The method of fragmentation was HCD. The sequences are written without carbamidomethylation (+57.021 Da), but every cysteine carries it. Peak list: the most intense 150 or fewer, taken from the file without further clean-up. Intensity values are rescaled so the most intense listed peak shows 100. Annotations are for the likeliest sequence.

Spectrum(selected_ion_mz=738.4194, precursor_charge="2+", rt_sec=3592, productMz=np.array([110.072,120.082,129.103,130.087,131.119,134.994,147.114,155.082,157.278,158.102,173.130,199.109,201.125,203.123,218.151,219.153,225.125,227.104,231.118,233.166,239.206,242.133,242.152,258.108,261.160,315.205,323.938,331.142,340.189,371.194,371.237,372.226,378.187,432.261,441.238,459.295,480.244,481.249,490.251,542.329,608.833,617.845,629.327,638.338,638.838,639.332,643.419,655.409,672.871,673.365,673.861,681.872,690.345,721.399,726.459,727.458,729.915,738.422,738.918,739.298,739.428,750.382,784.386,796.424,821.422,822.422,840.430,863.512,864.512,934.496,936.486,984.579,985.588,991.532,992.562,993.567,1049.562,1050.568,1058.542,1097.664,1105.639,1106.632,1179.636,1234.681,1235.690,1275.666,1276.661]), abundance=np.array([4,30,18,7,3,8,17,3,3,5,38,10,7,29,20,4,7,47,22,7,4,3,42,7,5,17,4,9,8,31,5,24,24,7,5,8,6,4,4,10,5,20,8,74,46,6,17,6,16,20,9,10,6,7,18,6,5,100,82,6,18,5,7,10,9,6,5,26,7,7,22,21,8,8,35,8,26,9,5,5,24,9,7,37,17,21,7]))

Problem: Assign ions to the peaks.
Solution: 110.072 [imm. H] | 129.103 [y1-H2O] | 130.087 [y1-NH3] | 147.114 [y1] | 155.082 [int. GP] | 201.125 [y2-NH3] | 218.151 [y2] | 219.153 [y2 isotope] | 225.125 [b2-NH3] | 242.152 [b2] | 258.108 [int. QE] | 315.205 [y3] | 371.194 [b3] | 372.226 [y4] | 432.261 [y9^2] | 542.329 [y6] | 608.833 [y12-H2O^2] | 617.845 [y12^2] | 655.409 [y7] | 672.871 [y13-H2O^2] | 673.365 [y13-NH3^2] | 673.861 [y13-NH3^2 isotope] | 681.872 [y13^2] | 726.459 [y8] | 727.458 [y8 isotope] | 729.915 [p-NH3^2] | 738.422 [p^2] | 738.918 [p^2 isotope] | 750.382 [b6] | 821.422 [b7] | 822.422 [b7 isotope] | 863.512 [y9] | 864.512 [y9 isotope] | 934.496 [b8] | 991.532 [b9] | 992.562 [y10] | 993.567 [y10 isotope] | 1105.639 [y11] | 1234.681 [y12] | 1235.690 [y12 isotope]

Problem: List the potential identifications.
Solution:
1. IQEIEHALGLGPAK	99%